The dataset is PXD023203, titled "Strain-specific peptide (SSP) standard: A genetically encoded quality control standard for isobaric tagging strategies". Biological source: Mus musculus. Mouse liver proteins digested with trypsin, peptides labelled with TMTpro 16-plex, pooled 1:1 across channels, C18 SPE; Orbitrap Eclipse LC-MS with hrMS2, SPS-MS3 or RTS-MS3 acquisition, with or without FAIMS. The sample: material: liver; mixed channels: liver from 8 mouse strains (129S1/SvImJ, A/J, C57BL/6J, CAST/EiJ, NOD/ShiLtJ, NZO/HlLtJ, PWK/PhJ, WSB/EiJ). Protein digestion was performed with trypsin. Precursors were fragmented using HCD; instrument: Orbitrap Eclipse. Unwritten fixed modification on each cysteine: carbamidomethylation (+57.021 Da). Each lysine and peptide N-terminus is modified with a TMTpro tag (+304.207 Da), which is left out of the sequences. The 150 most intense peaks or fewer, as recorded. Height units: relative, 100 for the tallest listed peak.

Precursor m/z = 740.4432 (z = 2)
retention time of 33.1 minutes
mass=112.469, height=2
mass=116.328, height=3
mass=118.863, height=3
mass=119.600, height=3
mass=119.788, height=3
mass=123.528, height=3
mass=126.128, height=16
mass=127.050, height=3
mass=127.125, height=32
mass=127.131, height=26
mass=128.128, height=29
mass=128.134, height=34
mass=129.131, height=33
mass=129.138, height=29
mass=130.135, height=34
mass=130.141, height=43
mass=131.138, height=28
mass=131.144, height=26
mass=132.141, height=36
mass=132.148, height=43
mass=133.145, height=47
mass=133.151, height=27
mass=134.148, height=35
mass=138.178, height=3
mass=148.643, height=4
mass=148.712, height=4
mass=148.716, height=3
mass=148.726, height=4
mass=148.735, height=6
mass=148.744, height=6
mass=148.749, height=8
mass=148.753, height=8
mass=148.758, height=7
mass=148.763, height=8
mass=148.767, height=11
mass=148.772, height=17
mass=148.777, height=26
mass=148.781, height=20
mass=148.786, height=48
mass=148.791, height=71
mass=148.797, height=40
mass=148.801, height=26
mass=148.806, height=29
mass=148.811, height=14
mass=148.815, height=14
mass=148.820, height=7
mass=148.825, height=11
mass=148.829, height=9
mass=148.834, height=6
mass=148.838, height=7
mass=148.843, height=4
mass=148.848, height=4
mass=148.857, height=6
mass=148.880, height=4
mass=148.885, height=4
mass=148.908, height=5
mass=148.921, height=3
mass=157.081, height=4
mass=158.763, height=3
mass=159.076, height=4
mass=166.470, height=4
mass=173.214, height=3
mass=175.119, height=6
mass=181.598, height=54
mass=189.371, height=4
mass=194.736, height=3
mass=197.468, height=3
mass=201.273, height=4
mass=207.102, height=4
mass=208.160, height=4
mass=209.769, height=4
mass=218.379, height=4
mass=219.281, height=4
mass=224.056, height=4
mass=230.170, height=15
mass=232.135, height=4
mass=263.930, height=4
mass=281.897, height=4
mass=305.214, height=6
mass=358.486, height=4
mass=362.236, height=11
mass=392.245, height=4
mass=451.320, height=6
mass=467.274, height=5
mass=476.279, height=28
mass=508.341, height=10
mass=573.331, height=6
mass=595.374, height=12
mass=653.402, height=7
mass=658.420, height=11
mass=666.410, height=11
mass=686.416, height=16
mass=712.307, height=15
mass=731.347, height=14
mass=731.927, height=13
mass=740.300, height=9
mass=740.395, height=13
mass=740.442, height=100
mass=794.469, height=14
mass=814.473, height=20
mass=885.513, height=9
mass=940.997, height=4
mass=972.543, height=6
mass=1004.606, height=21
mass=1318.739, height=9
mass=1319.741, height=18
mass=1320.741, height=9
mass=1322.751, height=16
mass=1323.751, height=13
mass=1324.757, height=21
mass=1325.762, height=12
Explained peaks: 451.32 -> y1 | 508.34 -> y2 | 595.37 -> y3 | 666.41 -> y4 | 794.47 -> y5 | 1004.61 -> y7 | 362.24 -> b1 | 476.28 -> b2 | 573.33 -> b3 | 686.42 -> b4 | 814.47 -> b5 | 885.51 -> b6 | 972.54 -> b7 | 658.42 -> a4 | 731.93 -> parent-NH3^2 | 740.44 -> parent^2 | 305.21 -> tag ion | 126.13 -> tag reporter | 127.13 -> tag reporter | 127.13 -> tag reporter | 128.13 -> tag reporter | 128.13 -> tag reporter | 129.13 -> tag reporter | 129.14 -> tag reporter | 130.14 -> tag reporter | 130.14 -> tag reporter | 131.14 -> tag reporter | 131.14 -> tag reporter | 132.14 -> tag reporter | 132.15 -> tag reporter | 133.15 -> tag reporter | 133.15 -> tag reporter | 134.15 -> tag reporter
Best match: GNPIQASGK (confidence 0.99)
Mods: only the fixed ones
Elemental formula: C52[13C]14H112N14[15N]4O19
Calculated monoisotopic mass: 1478.8702 Da
Species: Mus musculus
Observed mass: 1478.872 Da